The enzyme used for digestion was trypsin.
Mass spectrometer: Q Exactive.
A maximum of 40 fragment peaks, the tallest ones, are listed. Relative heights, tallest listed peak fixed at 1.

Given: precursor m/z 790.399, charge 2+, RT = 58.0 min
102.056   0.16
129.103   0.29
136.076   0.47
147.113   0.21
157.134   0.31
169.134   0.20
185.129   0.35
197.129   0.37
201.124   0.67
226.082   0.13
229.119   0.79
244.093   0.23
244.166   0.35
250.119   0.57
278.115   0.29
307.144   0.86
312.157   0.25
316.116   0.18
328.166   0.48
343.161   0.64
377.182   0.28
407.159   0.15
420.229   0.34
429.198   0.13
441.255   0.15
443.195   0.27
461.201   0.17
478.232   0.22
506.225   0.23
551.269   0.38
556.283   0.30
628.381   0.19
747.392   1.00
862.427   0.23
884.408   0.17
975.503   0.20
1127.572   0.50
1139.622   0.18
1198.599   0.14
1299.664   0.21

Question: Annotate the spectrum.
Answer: imm E at 102.06 | y1-H2O at 129.10 | imm Y at 136.08 | y1 at 147.11 | int PV-CO at 169.13 | int PV at 197.13 | a2 at 201.12 | int EN-H2O at 226.08 | b2 at 229.12 | int EN at 244.09 | int NY-CO at 250.12 | int NY at 278.12 | y2 at 307.14 | int DPV at 312.16 | b3 at 343.16 | int NYV at 377.18 | int ENY at 407.16 | y3 at 420.23 | int PVMI at 441.26 | int DPVM at 443.20 | a4 at 478.23 | b4 at 506.23 | y4 at 551.27 | y6 at 747.39 | y8 at 975.50

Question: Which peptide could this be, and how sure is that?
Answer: VENYVLDPVMIC[Carbamidomethyl]K
Match probability: 0.99
Likely also present: LAEDIAGGLMVTAPAESDLRDPK, charge 3, m/z 790.40; its peaks: b2 at 185.13 | y2 at 244.17 | b4 at 429.20 | y5 at 628.38 | y10 at 1127.57 | y12 at 1299.66